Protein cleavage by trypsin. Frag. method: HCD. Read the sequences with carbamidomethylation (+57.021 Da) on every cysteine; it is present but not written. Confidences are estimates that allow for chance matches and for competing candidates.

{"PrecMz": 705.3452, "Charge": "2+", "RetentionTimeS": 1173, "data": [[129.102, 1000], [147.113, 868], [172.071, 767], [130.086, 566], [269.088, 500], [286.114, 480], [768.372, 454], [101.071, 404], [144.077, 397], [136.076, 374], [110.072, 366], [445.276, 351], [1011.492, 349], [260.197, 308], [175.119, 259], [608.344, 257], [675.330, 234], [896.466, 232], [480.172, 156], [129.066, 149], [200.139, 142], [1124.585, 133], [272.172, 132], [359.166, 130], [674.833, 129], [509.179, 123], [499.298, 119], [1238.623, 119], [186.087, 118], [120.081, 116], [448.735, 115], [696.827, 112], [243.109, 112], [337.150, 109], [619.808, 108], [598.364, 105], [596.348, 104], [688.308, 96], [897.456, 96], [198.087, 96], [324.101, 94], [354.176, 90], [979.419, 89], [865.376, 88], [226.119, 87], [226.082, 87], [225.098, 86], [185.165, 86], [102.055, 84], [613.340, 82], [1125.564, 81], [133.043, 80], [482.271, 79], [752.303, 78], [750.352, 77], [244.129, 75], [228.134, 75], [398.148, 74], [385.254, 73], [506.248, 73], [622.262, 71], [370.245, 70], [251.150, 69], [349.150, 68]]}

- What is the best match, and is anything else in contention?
  [+43.0058]-QNLDKCYGQIK
Posterior probability: 99%
Runners-up: none found

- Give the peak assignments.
  imm Q (101.071); y1-H2O (129.102); y1-NH3 (130.086); imm C(cam) (133.043); imm Y (136.076); a1 (144.077); y1 (147.113); b1 (172.071); internal GQ (186.087); internal NL-CO (200.139); internal NL (228.134); internal DK (244.129); y2 (260.197); b2-NH3 (269.088); b2 (286.114); internal CY (324.101); internal YGQ (349.150); y3-H2O (370.245); y4 (445.276); y7++ (448.735); y8++ (506.248); internal CYGQ (509.179); y5 (608.344); y10++ (619.808); prec-NH3++ (696.827); y6 (768.372); y7 (896.466); y8 (1011.492); y9 (1124.585); y10 (1238.623)

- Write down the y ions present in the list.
  y1, y2, y4, y5, y6, y7, y8, y9 and y10.

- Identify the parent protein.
  Desmoplakin (DSP, P15924), residues 1095 to 1105.

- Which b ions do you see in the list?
  b1 and b2.

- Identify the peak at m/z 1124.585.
  m/z: 1124.585 | Ion: y9 | Description: the last 9 residues (LDKCYGQIK), charge 1+